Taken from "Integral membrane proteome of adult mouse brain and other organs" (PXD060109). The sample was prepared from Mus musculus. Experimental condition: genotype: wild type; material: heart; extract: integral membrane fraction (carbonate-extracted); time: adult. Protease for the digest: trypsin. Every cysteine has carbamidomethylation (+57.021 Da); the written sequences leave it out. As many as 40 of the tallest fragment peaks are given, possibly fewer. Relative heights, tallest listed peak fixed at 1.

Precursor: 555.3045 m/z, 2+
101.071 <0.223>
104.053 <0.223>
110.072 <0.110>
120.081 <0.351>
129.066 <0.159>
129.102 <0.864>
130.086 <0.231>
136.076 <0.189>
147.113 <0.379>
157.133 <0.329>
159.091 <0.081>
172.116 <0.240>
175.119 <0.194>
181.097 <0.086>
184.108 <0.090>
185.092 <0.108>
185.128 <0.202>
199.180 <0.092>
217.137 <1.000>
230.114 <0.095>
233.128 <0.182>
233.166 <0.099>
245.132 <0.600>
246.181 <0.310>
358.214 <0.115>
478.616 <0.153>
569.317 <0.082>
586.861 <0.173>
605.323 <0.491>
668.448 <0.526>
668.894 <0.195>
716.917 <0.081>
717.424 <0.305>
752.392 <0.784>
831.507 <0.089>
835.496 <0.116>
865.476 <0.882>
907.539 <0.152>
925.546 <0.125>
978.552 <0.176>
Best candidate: MLLFTEVTR [high]
Modified residues: none
Elemental formula: C50H84N12O14S
Explained intensity: 44%
Bonds covered: 5 of 8
Protein match: Rab GDP dissociation inhibitor beta (Gdi2, Q61598)
Taxon: Mus musculus
Ion assignments: 104.053 = imm. M, 120.081 = imm. F, 175.119 = y1+, 217.137 = a2+, 245.132 = b2+, 358.214 = b3+, 605.323 = y5+, 752.392 = y6+, 865.476 = y7+, 978.552 = y8+